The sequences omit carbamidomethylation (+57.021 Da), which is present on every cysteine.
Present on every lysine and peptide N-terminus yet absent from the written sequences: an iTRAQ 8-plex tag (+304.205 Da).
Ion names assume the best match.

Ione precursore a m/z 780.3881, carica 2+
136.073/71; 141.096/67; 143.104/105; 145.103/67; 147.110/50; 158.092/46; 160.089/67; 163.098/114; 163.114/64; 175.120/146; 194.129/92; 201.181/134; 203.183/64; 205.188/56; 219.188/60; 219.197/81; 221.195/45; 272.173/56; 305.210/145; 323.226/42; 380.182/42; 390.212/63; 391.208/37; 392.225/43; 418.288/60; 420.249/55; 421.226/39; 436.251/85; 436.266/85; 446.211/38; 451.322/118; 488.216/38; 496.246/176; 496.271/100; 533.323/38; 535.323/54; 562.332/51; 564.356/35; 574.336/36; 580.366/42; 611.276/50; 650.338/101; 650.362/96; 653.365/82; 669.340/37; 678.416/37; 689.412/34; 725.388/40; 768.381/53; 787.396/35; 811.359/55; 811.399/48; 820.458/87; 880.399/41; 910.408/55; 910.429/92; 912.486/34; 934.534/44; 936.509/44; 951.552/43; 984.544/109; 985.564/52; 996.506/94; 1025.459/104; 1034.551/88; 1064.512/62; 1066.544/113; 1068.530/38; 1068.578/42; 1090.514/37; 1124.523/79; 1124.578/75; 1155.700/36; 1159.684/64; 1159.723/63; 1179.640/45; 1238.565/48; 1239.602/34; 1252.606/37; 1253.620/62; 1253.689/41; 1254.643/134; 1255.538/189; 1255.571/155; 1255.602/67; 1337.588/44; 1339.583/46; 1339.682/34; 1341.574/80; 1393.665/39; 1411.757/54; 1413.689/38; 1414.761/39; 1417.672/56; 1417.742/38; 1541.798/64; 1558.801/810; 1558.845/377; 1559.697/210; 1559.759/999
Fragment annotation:
y(1) +R	175.120
y(4) +SSF	496.246
y(5) +D	611.276
y(7) +AE	811.359
y(8) +V	910.429
y(9) +D	1025.459
y(10) +V	1124.523
b(1) +M	436.251
b(2) +V	535.323
b(3) +D	650.338
b(5) +VA	820.458
b(7) +ED	1064.512
b(9) +SS	1238.565
y(1)-NH3	158.092
y(3)-H2O	391.208
whole tag	305.210
Suggested sequence: MVDVAEDSSFR
Assignment confidence: good
Modifications: only the fixed ones | Formula: C59[13C]7H106N17[15N]O23S | Intensity explained: 16% | Cleavages seen: 9 of 10 | Stretches of unproven order: none

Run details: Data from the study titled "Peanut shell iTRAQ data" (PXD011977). Species of origin: Arachis hypogaea. Conditions of this sample: run type: fraction series; material: shell; extract: high-pH reversed-phase peptide fraction; itraq channels: mixed treatment conditions. Digestion was done with trypsin. Data acquired on TripleTOF 5600.